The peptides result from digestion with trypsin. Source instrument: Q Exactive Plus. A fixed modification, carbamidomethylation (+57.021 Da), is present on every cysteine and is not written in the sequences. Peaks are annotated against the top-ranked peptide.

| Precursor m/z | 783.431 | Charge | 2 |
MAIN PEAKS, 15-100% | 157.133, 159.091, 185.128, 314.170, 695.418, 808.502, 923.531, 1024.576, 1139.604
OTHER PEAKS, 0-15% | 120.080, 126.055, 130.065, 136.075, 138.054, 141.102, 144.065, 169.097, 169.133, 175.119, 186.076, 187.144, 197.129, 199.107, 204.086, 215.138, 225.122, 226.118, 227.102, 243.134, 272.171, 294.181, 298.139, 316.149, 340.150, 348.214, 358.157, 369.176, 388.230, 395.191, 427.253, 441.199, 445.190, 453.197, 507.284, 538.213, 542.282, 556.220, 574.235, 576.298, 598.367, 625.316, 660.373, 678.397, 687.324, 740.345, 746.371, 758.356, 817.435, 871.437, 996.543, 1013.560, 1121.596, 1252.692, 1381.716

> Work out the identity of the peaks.
y1+ +R	175.12
y4+ +GGV	388.23
y6+ +PL	598.37
y7+ +P	695.42
y7++	348.21
y8+ +L	808.50
y9+ +N[Deamidated]	923.53
y10+ +T	1024.58
y11+ +D	1139.60
y12+ +L	1252.69
y13+ +E	1381.72
b2+ +AL	185.13
b3+ +E	314.17
b4+ +L	427.25
b5+ +D	542.28
b7+ +TN[Deamidated]	758.36
b8+ +L	871.44
y7-NH3+	678.40
y11-H2O+	1121.60
b6-H2O+	625.32
b7-H2O+	740.35
a2+	157.13
int. LE-CO	215.14
int. LE-H2O	225.12
int. LE	243.13
int. LDTN[Deamidated]	445.19

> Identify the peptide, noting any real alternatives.
1. ALELDTN[Deamidated]LPPLGGVR | 99%

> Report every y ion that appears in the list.
y1, y4, y6, y7, y8, y9, y10, y11, y12 and y13.

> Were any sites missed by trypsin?
None were missed.

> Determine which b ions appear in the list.
b2, b3, b4, b5, b7 and b8.

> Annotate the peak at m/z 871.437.
Peak at m/z 871.437, assigned b8+: the first 8 residues (ALELDTNL), charge 1+.